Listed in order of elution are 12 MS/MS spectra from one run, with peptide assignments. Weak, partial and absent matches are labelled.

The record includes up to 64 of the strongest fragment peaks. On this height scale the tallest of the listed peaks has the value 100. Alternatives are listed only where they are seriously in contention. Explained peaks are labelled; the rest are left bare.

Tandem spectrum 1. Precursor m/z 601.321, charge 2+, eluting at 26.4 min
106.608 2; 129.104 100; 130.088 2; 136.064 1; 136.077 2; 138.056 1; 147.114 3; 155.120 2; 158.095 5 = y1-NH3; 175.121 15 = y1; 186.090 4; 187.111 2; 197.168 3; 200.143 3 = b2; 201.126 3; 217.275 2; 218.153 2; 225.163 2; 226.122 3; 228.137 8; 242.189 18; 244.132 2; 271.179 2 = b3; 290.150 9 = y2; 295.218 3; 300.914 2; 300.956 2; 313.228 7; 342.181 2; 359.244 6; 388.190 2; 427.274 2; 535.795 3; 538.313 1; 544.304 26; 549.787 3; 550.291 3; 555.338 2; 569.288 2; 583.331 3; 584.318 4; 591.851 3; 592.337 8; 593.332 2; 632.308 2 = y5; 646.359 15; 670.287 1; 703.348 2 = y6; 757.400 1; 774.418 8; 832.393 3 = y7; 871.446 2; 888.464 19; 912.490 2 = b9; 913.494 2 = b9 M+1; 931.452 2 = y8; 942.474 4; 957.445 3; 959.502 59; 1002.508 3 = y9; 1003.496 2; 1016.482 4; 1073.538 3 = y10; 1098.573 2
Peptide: KAAVEAINN(deam)DR [moderate, 70%]; or KAAVEAIN(deam)NDR [very low, 20%]

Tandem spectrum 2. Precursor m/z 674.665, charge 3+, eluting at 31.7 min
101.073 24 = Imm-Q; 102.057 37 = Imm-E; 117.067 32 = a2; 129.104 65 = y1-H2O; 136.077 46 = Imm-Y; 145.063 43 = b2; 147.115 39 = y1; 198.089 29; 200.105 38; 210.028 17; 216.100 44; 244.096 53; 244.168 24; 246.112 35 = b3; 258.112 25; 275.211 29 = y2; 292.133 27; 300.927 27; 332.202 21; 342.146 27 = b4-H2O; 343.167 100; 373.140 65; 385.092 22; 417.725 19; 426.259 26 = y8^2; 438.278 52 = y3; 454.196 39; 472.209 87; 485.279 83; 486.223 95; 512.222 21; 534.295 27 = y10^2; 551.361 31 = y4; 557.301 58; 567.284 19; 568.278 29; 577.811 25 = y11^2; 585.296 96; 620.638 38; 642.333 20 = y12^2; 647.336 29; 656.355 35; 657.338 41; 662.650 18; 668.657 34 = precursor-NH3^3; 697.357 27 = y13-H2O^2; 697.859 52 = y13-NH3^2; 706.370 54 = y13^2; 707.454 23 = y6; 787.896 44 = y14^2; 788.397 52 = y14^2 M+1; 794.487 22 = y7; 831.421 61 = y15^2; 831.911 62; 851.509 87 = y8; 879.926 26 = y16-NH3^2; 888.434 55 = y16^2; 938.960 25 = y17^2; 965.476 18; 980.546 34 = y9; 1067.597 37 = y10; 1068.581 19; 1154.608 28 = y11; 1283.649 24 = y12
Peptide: SGTNSYQESSEGSGVIYKK at M+1 [very high, 99%]

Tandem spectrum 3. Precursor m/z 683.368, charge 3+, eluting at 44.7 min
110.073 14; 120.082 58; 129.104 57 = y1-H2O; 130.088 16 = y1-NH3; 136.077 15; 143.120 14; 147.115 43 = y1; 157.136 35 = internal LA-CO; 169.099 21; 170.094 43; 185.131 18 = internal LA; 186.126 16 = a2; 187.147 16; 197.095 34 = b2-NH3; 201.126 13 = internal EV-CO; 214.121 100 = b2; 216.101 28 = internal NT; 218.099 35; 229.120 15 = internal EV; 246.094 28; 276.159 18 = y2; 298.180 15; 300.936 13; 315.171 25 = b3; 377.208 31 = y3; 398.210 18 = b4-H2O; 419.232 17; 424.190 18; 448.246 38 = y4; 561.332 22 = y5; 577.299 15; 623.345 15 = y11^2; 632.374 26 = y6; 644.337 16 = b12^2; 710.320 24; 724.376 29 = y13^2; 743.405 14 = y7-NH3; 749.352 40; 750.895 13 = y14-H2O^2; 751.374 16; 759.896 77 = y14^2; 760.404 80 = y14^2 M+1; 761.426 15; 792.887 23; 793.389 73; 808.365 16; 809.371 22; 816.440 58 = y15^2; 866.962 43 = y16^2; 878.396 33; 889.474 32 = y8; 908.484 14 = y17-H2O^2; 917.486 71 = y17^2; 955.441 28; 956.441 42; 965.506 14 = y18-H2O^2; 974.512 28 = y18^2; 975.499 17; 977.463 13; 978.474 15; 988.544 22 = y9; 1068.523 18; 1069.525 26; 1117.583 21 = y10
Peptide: VNTTLASDKEVEQALATEK at M+1 [very high, 99%]

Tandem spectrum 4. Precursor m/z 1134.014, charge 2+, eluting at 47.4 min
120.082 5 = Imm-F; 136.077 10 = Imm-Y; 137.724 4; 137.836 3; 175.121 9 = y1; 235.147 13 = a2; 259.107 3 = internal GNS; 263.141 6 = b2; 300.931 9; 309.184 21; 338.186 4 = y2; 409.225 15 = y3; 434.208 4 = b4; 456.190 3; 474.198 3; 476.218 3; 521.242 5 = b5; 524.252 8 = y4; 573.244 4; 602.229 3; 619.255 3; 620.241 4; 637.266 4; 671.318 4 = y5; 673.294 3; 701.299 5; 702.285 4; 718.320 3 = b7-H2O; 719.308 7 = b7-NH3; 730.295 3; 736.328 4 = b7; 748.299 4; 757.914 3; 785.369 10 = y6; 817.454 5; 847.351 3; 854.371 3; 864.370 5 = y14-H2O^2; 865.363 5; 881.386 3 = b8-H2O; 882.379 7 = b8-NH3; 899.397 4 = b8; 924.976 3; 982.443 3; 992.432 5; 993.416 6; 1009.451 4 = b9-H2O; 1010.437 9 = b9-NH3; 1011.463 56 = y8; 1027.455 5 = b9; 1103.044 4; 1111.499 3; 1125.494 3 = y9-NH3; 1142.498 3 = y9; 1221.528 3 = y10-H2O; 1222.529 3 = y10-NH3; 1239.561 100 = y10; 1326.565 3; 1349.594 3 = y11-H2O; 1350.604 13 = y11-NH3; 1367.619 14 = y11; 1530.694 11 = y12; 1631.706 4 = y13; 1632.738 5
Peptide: YVGNSNTYQPMPENFDAYR at M+1 [very high, 99%]

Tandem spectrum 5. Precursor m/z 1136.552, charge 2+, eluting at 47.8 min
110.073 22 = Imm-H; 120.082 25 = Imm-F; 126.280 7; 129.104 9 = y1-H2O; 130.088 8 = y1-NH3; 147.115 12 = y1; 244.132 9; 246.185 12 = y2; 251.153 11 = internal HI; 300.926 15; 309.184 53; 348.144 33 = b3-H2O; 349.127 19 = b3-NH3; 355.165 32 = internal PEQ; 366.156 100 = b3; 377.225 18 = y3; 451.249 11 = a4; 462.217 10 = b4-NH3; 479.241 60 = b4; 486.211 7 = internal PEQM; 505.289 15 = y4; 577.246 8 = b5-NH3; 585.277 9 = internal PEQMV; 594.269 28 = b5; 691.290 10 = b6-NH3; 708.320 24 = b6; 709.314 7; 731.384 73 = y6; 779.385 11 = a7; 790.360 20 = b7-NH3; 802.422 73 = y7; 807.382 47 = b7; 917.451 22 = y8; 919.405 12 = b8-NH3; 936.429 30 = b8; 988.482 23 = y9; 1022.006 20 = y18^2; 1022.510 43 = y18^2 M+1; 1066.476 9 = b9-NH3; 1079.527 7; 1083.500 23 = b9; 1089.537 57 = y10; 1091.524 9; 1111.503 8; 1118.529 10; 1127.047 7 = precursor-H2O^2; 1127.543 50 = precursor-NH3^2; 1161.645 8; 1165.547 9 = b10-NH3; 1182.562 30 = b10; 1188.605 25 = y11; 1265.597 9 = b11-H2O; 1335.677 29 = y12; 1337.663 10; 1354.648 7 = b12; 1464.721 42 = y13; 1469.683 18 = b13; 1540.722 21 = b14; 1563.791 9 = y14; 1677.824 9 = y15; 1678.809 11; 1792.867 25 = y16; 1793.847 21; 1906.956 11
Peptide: NNHIDNVEFVTADAPEQMVK at M+1 [very high, 99%]

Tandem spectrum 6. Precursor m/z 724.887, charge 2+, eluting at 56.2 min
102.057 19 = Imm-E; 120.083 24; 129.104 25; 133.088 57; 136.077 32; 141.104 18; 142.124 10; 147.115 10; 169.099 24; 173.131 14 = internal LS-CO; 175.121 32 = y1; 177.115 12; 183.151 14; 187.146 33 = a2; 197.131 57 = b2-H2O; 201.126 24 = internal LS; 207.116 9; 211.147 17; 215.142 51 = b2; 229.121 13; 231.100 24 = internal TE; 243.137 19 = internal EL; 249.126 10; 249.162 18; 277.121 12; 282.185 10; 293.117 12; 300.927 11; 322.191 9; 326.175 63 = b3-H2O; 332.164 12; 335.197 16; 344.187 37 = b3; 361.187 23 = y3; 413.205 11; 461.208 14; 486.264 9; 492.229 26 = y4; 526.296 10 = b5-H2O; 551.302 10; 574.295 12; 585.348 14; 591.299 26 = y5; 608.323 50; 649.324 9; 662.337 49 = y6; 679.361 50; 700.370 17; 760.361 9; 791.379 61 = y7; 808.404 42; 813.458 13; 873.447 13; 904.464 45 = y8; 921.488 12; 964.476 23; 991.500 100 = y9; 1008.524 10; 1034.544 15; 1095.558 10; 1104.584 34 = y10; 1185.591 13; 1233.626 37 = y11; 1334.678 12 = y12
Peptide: ITELSLEAVMGER at M+1 [very high, 99%]

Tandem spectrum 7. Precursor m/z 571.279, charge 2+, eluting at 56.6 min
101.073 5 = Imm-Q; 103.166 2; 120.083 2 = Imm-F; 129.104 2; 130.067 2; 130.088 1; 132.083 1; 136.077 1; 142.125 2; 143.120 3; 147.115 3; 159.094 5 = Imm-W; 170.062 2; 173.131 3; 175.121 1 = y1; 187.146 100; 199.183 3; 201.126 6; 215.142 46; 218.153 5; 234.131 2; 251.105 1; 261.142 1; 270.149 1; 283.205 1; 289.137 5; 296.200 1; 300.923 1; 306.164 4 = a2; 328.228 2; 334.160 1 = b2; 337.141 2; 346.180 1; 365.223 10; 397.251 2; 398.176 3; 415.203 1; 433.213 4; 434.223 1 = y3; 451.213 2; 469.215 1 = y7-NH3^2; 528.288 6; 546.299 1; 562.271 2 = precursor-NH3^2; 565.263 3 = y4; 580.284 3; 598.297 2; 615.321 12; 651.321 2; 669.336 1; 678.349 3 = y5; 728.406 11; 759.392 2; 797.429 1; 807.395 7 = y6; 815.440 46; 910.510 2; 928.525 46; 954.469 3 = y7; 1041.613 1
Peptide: WFELMMQR at M+1 [moderate, 80%]; or something else [very low, 20%]

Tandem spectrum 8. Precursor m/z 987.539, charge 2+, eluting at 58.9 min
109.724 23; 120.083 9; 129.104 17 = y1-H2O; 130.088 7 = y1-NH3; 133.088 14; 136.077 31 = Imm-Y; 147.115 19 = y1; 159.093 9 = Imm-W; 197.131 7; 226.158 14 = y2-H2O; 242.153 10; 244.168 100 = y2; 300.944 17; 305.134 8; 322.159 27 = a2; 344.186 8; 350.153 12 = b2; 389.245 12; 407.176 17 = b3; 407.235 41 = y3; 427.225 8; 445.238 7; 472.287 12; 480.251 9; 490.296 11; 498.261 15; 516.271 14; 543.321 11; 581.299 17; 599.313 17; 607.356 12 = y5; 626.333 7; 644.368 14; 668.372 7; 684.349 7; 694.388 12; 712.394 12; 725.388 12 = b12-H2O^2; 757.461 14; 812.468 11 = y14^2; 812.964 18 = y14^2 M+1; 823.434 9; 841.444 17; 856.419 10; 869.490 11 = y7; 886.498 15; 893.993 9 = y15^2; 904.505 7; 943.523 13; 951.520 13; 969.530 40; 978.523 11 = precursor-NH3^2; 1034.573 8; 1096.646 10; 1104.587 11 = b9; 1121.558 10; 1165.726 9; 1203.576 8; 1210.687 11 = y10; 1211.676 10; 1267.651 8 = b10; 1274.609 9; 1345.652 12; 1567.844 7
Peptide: WYGLDKDLLYVTVYPK at M+1 [very high, 99%]

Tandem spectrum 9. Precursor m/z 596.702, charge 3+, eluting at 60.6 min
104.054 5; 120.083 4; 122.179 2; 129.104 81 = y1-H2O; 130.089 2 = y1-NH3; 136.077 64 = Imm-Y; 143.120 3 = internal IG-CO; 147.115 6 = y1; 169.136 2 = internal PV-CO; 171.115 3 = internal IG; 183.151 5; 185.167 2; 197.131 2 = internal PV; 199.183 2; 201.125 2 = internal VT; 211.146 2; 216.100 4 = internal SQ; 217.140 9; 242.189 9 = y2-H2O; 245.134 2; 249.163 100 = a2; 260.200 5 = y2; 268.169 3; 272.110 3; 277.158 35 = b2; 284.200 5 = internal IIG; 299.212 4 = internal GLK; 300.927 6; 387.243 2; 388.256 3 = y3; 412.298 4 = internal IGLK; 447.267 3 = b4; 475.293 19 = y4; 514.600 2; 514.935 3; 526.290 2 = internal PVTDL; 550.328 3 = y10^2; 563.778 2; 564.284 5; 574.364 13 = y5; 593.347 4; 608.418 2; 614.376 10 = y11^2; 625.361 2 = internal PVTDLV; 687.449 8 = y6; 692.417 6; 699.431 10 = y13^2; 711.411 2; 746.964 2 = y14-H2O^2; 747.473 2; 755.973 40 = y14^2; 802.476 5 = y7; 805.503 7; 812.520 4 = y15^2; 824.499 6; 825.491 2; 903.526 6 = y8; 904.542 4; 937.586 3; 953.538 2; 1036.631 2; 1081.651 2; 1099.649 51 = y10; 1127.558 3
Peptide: YIIGLKPVTDLVSQLK at M+1 [very high, 99%]

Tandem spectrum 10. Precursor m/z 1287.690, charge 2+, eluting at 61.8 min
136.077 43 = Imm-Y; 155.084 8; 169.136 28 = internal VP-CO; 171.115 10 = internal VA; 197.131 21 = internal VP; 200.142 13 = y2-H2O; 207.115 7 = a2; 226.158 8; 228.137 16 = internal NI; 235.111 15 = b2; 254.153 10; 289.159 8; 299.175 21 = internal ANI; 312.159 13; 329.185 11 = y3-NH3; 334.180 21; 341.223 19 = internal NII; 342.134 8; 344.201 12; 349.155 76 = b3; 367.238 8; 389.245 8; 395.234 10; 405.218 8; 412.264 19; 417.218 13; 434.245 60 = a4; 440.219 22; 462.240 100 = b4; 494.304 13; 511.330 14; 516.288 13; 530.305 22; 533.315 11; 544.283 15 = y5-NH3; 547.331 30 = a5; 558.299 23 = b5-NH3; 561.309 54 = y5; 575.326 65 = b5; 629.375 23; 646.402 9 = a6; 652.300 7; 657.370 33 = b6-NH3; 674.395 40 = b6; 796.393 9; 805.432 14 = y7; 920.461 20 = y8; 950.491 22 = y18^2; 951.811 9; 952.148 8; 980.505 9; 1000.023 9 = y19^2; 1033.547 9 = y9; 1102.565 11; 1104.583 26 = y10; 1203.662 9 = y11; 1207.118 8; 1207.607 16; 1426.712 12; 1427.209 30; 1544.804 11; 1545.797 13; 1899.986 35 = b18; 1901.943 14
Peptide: YANIIVPEGGENLVAIDMLTNQAK at M+1 [very high, 99%]

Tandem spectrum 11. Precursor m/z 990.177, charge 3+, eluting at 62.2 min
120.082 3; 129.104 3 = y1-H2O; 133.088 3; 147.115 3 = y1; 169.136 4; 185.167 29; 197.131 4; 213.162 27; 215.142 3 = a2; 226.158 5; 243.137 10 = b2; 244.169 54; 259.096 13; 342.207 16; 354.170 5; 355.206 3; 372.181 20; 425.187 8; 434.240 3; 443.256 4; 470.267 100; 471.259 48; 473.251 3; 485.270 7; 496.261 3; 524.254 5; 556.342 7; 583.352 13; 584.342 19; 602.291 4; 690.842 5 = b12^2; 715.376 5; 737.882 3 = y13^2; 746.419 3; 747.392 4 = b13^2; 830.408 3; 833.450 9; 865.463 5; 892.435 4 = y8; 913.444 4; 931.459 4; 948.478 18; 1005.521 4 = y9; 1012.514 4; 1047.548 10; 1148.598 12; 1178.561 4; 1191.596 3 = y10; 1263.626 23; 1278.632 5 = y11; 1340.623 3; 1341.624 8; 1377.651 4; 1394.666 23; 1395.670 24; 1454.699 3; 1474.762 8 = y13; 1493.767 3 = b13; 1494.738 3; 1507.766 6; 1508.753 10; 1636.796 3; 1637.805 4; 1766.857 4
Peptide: IETLMNHEIANNLPVSWLETDIESAK at M+1 [high, 90%]

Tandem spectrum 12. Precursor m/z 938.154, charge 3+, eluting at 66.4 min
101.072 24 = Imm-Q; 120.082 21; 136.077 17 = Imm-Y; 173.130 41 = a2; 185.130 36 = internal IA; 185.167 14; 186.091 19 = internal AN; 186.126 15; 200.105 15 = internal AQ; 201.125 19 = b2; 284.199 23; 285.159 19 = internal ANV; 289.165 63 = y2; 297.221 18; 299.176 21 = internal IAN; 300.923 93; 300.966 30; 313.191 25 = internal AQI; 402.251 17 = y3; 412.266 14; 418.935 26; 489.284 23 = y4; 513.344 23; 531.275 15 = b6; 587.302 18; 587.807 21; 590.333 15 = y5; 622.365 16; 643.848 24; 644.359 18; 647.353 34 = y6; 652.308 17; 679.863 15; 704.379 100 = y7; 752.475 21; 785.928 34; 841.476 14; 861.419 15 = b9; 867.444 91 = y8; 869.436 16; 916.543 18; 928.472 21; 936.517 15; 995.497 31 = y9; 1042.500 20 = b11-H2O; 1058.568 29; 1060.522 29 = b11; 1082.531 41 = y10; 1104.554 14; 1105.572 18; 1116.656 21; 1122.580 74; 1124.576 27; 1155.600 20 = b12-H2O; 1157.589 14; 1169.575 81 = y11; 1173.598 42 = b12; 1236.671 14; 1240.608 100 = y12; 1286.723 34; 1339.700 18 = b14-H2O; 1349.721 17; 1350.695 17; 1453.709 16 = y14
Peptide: SIGTATAQMAQIIANVASSQYGGTSINR at M+2 [very high, 98%]

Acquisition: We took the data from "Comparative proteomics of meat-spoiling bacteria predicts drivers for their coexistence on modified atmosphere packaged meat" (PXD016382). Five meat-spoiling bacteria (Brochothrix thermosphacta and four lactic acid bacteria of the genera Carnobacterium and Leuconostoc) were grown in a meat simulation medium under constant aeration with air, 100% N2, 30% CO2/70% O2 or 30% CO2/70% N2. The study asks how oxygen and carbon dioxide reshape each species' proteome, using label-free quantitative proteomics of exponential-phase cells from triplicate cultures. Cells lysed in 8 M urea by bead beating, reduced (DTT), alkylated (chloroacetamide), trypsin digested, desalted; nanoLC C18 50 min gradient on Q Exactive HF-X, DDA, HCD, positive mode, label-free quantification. Recorded for this sample: material: bacterial cells; medium: meat simulation medium; time: exponential growth phase. Protein digestion was performed with trypsin. Spectra were acquired by HCD fragmentation; the instrument was Q Exactive HF-X.